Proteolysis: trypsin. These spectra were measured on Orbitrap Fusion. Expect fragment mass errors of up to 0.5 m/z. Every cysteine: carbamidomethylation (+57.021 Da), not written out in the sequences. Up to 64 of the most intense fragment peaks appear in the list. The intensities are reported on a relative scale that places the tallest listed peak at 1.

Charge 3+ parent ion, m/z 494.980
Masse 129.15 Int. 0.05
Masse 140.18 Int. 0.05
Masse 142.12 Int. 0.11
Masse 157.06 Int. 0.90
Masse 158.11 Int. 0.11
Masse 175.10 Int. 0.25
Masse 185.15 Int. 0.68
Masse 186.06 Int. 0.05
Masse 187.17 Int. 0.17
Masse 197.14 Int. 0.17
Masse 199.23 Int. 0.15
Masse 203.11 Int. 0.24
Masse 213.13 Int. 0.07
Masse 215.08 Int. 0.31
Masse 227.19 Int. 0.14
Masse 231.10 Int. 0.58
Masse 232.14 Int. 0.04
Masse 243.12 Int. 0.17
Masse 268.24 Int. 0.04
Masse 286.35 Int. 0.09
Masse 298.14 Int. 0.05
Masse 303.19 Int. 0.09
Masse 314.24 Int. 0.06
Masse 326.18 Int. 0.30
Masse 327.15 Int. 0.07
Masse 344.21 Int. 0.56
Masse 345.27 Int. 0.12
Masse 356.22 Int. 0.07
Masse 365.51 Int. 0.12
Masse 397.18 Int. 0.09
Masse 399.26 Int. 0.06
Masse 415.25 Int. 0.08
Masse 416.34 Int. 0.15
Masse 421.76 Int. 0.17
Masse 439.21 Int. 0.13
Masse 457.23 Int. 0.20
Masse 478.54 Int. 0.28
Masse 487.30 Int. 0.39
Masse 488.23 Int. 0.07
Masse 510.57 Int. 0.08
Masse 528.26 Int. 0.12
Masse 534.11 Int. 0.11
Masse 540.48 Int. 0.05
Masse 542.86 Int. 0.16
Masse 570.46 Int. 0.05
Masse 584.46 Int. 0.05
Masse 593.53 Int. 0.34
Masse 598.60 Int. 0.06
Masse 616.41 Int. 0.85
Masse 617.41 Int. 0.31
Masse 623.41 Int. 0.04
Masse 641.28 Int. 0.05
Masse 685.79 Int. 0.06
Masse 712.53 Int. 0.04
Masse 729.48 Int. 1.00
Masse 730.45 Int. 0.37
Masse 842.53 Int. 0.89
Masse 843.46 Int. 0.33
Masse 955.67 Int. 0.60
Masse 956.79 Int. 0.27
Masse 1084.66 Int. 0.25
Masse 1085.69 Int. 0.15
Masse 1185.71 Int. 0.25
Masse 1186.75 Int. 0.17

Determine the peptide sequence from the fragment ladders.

At charge 3+, a precursor m/z of 494.980 gives a neutral mass of 1481.918 Da.

y fragments, read from the C-terminus, starting with one water and one proton (19.018):
y1 175.10: +156.08 = R
y2 303.19: +128.09 = K/Q
y3 416.34: +113.15 = L/I
y4 487.30: +70.96 = A
y5 616.41: +129.11 = E
y6 729.48: +113.07 = L/I
y7 842.53: +113.05 = L/I
y8 955.67: +113.14 = L/I
y9 1084.66: +128.99 = E
y10 1185.71: +101.05 = T
MH+ exceeds the last y ion by 297.22, corresponding to possibly C(+57.02) + H

b ladder from the N-terminus, baseline proton = 1.007:
b2 185.15: +184.14 = possibly A + L/I, or P + S
b3 298.14: +112.99 = L/I
b4 399.26: +101.12 = T
b5 528.26: +129.00 = E

Result: <gap 184.14>LTELLLEAL(K/Q)R, incomplete where a mass is shown. Mass does not tell L from I, so L stands for either.

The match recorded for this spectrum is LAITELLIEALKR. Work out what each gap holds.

184.14 Da is LA, whose residues add up to 184.121.
Whole peptide: calculated 1481.918 Da, measured 1481.918.

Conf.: 99%
Peak identities: 157.06 y1-H2O or a2, 175.10 y1, 185.15 b2, 298.14 b3, 303.19 y2, 365.51 y6++, 399.26 b4, 416.34 y3, 421.76 y7++, 457.23 y12+++, 478.54 y8++, 487.30 y4, 488.23 y4 M+1, 528.26 b5, 542.86 y9++, 584.46 y10-H2O++, 593.53 y10++, 616.41 y5, 617.41 y5 M+1, 623.41 b6-H2O, 712.53 y6-NH3, 729.48 y6, 730.45 y6 M+1, 842.53 y7, 843.46 y7 M+1, 955.67 y8, 956.79 y8 M+1, 1084.66 y9, 1085.69 y9 M+1, 1185.71 y10, 1186.75 y10 M+1